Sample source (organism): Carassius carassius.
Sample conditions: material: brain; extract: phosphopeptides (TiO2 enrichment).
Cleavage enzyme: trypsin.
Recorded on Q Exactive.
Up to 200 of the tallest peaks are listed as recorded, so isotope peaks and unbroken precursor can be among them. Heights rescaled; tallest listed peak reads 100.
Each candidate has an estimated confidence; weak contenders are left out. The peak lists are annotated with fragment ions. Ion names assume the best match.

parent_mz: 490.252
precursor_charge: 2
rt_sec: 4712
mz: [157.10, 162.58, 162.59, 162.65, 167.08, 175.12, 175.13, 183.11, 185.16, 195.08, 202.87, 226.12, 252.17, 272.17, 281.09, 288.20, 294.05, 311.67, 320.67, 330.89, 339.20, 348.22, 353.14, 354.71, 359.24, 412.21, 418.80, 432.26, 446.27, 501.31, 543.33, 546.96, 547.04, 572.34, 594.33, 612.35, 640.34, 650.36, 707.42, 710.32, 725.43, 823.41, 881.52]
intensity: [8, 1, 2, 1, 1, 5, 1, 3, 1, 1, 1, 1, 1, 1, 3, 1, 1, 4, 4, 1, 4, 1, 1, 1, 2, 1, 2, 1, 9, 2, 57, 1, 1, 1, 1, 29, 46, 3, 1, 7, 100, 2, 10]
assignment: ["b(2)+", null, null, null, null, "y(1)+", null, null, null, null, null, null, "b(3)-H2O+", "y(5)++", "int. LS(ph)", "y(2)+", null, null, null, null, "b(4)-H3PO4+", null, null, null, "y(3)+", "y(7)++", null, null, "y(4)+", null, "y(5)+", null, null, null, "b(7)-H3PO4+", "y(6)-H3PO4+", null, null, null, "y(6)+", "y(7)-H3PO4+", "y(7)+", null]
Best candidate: GVLS(ph)PSALR - very strong, 99%
Modified residues: phosphorylation on S4 | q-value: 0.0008 | Neutral mass: 978.489 Da | Cleavage: one end was not made by the enzyme